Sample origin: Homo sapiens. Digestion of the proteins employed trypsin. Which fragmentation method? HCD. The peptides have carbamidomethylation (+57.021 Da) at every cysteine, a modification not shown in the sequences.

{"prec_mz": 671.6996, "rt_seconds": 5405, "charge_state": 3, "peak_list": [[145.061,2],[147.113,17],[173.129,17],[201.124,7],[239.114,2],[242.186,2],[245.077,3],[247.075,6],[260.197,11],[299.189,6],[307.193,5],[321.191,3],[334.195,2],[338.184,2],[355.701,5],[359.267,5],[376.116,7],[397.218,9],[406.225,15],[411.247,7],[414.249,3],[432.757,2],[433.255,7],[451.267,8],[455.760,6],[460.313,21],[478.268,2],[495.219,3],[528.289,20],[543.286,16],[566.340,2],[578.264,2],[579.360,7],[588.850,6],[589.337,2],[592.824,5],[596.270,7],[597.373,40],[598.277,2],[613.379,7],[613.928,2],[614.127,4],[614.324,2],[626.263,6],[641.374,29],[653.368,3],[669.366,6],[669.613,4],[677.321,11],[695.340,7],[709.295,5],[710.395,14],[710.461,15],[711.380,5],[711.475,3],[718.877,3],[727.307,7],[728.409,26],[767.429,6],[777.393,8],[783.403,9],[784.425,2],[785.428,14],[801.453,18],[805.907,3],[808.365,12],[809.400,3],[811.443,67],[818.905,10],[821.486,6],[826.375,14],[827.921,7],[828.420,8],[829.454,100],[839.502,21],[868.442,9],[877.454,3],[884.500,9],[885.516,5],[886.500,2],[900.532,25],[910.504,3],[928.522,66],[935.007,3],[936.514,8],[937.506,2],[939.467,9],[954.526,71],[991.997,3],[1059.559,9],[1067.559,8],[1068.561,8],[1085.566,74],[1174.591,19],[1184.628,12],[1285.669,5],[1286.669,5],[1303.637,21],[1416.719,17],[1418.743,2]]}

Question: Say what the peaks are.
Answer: y1 (147.113), y2 (260.197), y3 (359.267), y4 (460.313), y5 (597.373), y5++ (299.189), y6 (710.461), y7 (839.502), y8 (954.526), y9 (1085.566), y9++ (543.286), y10 (1184.628), y10++ (592.824), y11 (1285.669), y16++ (935.007), b1 (145.061), b3 (414.249), b4 (528.289), b5 (641.374), b5++ (321.191), b6 (728.409), b7 (829.454), b8 (928.522), b9 (1059.559), b10 (1174.591), b11 (1303.637), b12 (1416.719), b13++ (777.393), b14++ (827.921), b15++ (877.454), y2-H2O (242.186), y5-H2O (579.360), y7-H2O (821.486), y7-H2O++ (411.247), y8-H2O (936.514), y8-NH3 (937.506), y9-H2O (1067.559), b3-NH3 (397.218), b6-H2O (710.395), b6-NH3 (711.380), b6-H2O++ (355.701), b7-H2O (811.443), b7-H2O++ (406.225), b8-H2O (910.504), b8-H2O++ (455.760), b14-H2O++ (818.905), b15-H2O++ (868.442), a5 (613.379), a8 (900.532), int. LS-CO (173.129), int. LS (201.124), int. HT (239.114), int. DE (245.077), int. MD (247.075), int. HTV (338.184), int. MDE (376.116), int. IHTV (451.267), int. DEIH (495.219), b14++ isotope (828.420), y9-H2O isotope (1068.561), y11 isotope (1286.669)

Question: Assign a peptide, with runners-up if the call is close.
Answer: [+43.0058]-TIRNLSTVMDEIHTVLK
Assignment confidence: 0.99
Could also be: nothing close

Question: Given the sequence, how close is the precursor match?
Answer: theoretical_mz=671.6981; error=+2.2 ppm.

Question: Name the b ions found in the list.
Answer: b1, b3, b4, b5, b6, b7, b8, b9, b10, b11, b12, b13, b14 and b15.

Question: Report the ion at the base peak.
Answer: m/z 829.454 is b7: the first 7 residues (TIRNLST), charge 1+.